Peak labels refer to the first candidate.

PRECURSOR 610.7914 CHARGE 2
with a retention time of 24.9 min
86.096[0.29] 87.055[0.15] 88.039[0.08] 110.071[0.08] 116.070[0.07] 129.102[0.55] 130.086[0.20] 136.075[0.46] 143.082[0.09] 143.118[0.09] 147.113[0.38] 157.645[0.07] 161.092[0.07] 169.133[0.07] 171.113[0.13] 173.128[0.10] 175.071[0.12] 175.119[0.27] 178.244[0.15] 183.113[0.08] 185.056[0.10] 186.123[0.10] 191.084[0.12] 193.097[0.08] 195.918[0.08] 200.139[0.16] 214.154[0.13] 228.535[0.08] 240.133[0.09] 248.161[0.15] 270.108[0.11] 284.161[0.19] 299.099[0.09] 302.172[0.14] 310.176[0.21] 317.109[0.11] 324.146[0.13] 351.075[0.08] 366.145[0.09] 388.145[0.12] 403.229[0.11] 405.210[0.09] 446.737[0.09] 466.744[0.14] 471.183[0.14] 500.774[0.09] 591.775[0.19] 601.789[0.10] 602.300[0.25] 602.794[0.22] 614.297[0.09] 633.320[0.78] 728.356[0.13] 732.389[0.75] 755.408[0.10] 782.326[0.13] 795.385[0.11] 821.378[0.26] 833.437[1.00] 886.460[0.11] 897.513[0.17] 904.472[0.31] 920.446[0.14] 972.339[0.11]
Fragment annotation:
ion	m/z
y1 +R	175.119
y3 +VE	403.229
y5 +TE	633.320
y6 +V	732.389
y7 +T	833.437
y8 +A	904.472
b3 +DSN	317.109
b4 +A	388.145
y8-H2O	886.460
b2-H2O	185.056
b3-H2O	299.099
b5-H2O	471.183
a1	88.039
a2	175.071
parent-H2O^2+	601.789
internal TVT-H2O	284.161
internal TVT	302.172
imm(N)	87.055
Top hit: DSNATVTEVER - 0.99
Molecular formula: C48H81N15O22 | Monoisotopic mass: 1219.5681 Da | Explained intensity: 41% | Bond coverage: 6 of 10 | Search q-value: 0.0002 | Neutral mass: 1219.568 Da

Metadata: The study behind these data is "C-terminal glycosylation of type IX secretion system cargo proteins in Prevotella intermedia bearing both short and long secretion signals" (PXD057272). Origin (species): Prevotella intermedia ATCC 25611 = DSM 20706. Recorded for this sample: strain: ATCC 25611; medium: brain-heart infusion and tryptic soy broth with hemin, vitamin K and cysteine; time: 24 h growth. Enzymatic digestion was performed using trypsin. Acquisition was done on Orbitrap Fusion Lumos.